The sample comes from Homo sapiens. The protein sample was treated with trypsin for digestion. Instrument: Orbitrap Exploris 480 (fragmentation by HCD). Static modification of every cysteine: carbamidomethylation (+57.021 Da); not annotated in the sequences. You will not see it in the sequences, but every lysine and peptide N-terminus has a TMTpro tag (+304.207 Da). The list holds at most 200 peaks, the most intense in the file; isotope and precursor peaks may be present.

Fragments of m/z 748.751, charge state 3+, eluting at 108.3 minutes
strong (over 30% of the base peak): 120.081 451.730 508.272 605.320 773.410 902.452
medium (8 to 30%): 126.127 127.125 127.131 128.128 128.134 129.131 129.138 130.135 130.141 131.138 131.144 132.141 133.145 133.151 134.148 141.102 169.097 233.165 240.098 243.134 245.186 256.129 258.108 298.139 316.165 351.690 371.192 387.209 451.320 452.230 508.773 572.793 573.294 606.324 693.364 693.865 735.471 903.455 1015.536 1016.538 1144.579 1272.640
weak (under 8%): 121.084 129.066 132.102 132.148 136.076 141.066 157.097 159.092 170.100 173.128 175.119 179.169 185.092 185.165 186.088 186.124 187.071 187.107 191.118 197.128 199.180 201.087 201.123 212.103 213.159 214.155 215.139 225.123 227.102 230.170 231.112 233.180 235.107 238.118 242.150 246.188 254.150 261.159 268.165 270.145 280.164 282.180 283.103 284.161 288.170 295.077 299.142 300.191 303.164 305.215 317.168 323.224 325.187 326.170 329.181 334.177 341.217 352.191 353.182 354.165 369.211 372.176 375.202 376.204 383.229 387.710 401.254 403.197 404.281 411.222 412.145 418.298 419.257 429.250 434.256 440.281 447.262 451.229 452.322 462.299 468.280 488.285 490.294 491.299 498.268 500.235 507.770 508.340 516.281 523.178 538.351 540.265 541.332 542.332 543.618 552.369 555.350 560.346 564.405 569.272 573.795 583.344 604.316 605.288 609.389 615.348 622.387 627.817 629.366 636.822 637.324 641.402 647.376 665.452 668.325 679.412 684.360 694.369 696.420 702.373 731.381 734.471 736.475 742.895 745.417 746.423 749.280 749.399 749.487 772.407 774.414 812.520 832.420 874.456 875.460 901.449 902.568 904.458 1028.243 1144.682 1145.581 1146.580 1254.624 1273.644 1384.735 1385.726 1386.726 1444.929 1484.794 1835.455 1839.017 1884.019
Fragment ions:
245.186  y2 +IL
560.346  y5 +PAF
647.376  y6 +S
419.257  b1 +N
490.294  b2 +A
605.320  b3 +D
702.373  b4 +P
773.410  b5 +A
902.452  b6 +E
1015.536  b7 +L
1144.579  b8 +E
1272.640  b9 +Q
1385.726  b10 +I
1484.794  b11 +V
629.366  y6-H2O
684.360  b4-H2O
1254.624  b9-H2O
462.299  a2
745.417  a5
874.456  a6
141.102  int. PA-CO
157.097  int. SP-CO
169.097  int. PA
173.128  int. LS-CO
185.092  int. SP
185.165  int. IV-CO
187.071  int. AD
201.087  int. AE
201.123  int. LS
213.159  int. IV
214.155  int. QI-CO
215.139  int. EL-CO
225.123  int. EL-H2O
233.165  int. FI-CO
238.118  int. SPA-H2O
240.098  int. EQ-H2O
242.150  int. QI
243.134  int. EL
256.129  int. SPA
258.108  int. EQ
261.159  int. FI
282.180  int. VLS-H2O
298.139  int. PAE
300.191  int. VLS
316.165  int. PAF
341.217  int. QIV
353.182  int. LEQ-H2O
354.165  int. ELE-H2O
369.211  int. LSPA
371.192  int. LEQ
372.176  int. ELE
403.197  int. SPAF
411.222  int. PAEL
429.250  int. PAFI
500.235  int. ELEQ
540.265  int. PAELE
668.325  int. PAELEQ
120.081  F immonium
305.215  whole tag
126.127  reporter ion
127.125  reporter ion
127.131  reporter ion
128.128  reporter ion
128.134  reporter ion
129.131  reporter ion
129.138  reporter ion
130.135  reporter ion
130.141  reporter ion
131.138  reporter ion
131.144  reporter ion
132.141  reporter ion
132.148  reporter ion
133.145  reporter ion
133.151  reporter ion
134.148  reporter ion
121.084  F immonium iso1
170.100  int. PA iso1
246.188  y2 iso1
299.142  int. PAE iso1
317.168  int. PAF iso1
491.299  b2 iso1
606.324  b3 iso1
746.423  a5 iso1
774.414  b5 iso1
875.460  a6 iso1
903.455  b6 iso1
904.458  b6 iso2
1016.538  b7 iso1
1145.581  b8 iso1
1146.580  b8 iso2
1273.644  b9 iso1
1386.726  b10 iso1
Candidates:
1. NADPAELEQIVLSPAFIL [secure, 99%]
Mods: only the fixed ones
Chemical formula: C97[13C]7H167N21[15N]2O31
Intensity explained: 68%
Cleavages seen: 14 of 17
Organism: Homo sapiens
Residues the ladder does not order: P14-F16